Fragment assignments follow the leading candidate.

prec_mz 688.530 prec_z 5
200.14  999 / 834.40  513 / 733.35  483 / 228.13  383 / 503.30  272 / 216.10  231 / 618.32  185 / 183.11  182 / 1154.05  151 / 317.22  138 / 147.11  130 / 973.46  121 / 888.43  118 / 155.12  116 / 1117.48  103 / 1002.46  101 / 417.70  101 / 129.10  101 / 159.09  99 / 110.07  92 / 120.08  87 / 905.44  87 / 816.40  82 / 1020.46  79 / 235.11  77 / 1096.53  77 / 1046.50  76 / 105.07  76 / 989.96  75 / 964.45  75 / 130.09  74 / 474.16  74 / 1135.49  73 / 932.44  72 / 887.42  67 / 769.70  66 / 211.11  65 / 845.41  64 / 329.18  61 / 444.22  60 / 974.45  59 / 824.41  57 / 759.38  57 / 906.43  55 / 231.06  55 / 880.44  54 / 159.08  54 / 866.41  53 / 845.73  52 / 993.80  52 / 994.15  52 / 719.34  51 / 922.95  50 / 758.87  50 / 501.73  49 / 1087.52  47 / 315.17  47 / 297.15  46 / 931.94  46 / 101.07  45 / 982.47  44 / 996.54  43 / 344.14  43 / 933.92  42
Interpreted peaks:
- y1, 147.11
- y3, 317.22
- y4, 503.30
- y5, 618.32
- y6, 733.35
- y7, 834.40
- y7++, 417.70
- y8, 905.44
- y9, 1020.46
- y10, 1135.49
- b2, 228.13
- b3, 315.17
- b22+++, 845.41
- y1-H2O, 129.10
- y1-NH3, 130.09
- y8-H2O, 887.42
- y8-H2O++, 444.22
- y9-H2O++, 501.73
- y10-H2O, 1117.48
- b2-NH3, 211.11
- b3-H2O, 297.15
- b19-NH3++, 1087.52
- a2, 200.14
- int. SQ, 216.10
- int. DD, 231.06
- int. LSQ, 329.18
- int. LDD, 344.14
- int. DDWG, 474.16
- immonium Q, 101.07
- immonium H, 110.07
- immonium W, 159.09
Peptide: NLSQILSDREEIAHHMQSTLDDATDDWGIK, probability 90%
Elemental formula: C145H228N42O53S | Monoisotopic mass: 3437.6158 Da | Bonds covered: 11 of 29 | Measured neutral mass: 3437.614 Da

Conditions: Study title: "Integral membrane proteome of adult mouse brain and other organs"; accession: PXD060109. Derived from Mus musculus. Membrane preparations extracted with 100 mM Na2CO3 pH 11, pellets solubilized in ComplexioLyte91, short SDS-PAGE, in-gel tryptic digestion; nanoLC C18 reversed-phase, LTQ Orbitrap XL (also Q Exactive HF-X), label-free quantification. The sample: genotype: wild type; material: spleen; extract: integral membrane fraction (carbonate-extracted); time: adult. Digestion was done with trypsin.